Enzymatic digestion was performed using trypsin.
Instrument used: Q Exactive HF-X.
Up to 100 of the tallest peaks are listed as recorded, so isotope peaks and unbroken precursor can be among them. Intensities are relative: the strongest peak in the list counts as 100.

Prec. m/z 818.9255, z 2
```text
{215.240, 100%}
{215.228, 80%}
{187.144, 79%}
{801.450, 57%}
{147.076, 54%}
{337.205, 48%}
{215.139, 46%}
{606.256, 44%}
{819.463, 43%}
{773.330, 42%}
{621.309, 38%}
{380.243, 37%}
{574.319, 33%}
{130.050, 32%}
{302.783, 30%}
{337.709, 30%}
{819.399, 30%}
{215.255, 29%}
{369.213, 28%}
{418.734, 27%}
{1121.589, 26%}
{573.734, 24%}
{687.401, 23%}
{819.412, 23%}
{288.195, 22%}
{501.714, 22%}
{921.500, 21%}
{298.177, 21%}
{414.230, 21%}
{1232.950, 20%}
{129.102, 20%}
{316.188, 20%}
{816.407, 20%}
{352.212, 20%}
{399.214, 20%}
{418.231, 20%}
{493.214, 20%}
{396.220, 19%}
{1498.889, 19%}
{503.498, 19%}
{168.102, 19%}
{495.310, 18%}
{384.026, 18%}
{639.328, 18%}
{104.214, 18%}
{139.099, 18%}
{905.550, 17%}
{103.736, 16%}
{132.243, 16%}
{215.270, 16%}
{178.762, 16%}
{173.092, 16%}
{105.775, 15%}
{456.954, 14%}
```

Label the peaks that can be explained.
147.08 y1, 574.32 y5, 687.40 y6, 921.50 y8, 1121.59 y10, 215.14 b2, 316.19 b3, 130.05 y1-NH3, 298.18 b3-H2O, 369.21 b4-H2O, 187.14 a2, 288.20 a3

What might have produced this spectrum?
TLTAEAESFLKEGIQ
Assignment confidence: high, 99%
Alternative assignments: none

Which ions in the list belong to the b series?
b2 and b3.

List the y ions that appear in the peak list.
y1, y5, y6, y8 and y10.